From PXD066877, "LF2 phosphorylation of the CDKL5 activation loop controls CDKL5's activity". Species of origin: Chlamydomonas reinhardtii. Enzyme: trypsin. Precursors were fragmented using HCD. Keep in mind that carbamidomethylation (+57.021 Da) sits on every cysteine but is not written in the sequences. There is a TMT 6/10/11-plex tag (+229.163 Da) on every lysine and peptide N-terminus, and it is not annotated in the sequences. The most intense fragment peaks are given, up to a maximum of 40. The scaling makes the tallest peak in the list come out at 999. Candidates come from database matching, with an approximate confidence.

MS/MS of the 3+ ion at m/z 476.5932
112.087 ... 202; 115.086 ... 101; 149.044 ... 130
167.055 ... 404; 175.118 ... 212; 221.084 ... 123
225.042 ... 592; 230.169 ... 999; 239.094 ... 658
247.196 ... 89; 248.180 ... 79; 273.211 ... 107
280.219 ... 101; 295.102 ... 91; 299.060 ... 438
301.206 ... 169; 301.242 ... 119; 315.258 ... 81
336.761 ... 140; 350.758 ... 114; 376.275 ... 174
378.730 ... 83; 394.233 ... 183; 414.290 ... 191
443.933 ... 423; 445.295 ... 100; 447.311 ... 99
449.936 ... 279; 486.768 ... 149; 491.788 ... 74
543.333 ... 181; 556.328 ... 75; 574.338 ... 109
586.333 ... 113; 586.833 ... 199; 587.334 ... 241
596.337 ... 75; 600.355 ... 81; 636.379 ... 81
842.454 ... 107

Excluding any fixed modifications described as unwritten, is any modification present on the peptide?
Yes. Modification list: phosphorylation on S7.

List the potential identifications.
ALEGRES(+79.97)K
Confidence: confident

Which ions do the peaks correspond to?
Imm-R-NH3 at 112.087; tag ion at 230.169; a1 at 273.211; b1 at 301.206; y1 at 376.275; b5++ at 378.730; y5-H3PO4++ at 394.233; b2 at 414.290; precursor-H3PO4+++ at 443.933; y2-H3PO4 at 445.295; b3 at 543.333; y3-H3PO4 at 574.338; b4 at 600.355

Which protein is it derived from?
Uncharacterized protein (CHLRE_12g495250v5, A0A2K3D212), residues 616 to 623.

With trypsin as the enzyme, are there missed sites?
1: after R5.

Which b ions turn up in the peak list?
b1, b2, b3, b4 and b5.

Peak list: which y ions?
y1.